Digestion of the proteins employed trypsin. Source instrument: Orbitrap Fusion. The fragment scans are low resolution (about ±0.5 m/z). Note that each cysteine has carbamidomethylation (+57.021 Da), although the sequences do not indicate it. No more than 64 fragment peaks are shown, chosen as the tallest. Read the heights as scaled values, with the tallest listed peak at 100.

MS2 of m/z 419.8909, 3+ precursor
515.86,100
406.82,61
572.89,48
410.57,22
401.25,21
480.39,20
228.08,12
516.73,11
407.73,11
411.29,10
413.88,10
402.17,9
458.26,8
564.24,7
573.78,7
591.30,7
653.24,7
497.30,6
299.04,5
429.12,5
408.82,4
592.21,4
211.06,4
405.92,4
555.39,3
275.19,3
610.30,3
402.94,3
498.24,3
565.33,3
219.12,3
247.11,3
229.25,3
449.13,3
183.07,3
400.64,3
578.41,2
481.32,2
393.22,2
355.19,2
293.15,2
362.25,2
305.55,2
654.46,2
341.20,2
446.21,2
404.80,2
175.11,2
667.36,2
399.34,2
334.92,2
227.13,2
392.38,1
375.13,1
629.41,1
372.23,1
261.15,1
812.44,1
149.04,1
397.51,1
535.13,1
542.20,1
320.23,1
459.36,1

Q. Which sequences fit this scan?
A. LNAFPEKPADR
Probability correct: 0.99

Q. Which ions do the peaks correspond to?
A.
* 211.06 = b2-NH3
* 228.08 = b2
* 299.04 = b3
* 400.64 = b7++
* 406.82 = y7++
* 413.88 = p-H2O+++
* 429.12 = b4-NH3
* 449.13 = b8++
* 458.26 = y4
* 459.36 = y4 M+1
* 480.39 = y8++
* 515.86 = y9++
* 572.89 = y10++

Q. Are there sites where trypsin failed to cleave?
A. None present.

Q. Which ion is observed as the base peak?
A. The identity of the m/z 515.86 peak is y9++: the last 9 residues (AFPEKPADR), charge 2+.